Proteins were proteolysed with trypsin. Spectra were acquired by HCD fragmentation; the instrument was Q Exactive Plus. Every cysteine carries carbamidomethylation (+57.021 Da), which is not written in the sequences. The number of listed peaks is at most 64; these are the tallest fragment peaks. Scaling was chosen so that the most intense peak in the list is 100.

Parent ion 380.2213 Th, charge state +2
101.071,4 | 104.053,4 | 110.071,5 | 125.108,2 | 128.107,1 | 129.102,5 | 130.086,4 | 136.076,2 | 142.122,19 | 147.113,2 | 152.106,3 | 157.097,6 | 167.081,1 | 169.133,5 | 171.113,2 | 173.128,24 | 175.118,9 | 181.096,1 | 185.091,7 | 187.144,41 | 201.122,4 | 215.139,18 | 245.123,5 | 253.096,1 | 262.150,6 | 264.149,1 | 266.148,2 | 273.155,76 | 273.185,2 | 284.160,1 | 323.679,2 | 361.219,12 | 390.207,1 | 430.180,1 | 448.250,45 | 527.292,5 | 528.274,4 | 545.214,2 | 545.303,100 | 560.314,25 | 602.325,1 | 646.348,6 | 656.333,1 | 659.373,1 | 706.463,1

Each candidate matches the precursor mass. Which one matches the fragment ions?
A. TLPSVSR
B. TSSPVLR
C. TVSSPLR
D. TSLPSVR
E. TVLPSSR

A, TLPSVSR. Counting the matched b and y ions gives 7 for A, 1 for B, 2 for C, 2 for D and 3 for E.

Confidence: 0.95
Assigned peaks: y(1)+ at 175.118, y(2)+ at 262.150, y(3)+ at 361.219, y(4)+ at 448.250, y(5)+ at 545.303, y(5)++ at 273.155, b(2)+ at 215.139, y(2)-NH3+ at 245.123, y(5)-H2O+ at 527.292, y(5)-NH3+ at 528.274, y(5)-H2O++ at 264.149, a(2)+ at 187.144, int. PS-CO at 157.097, int. PS-H2O at 167.081, int. PS at 185.091, int. PSV-H2O at 266.148, int. PSV at 284.160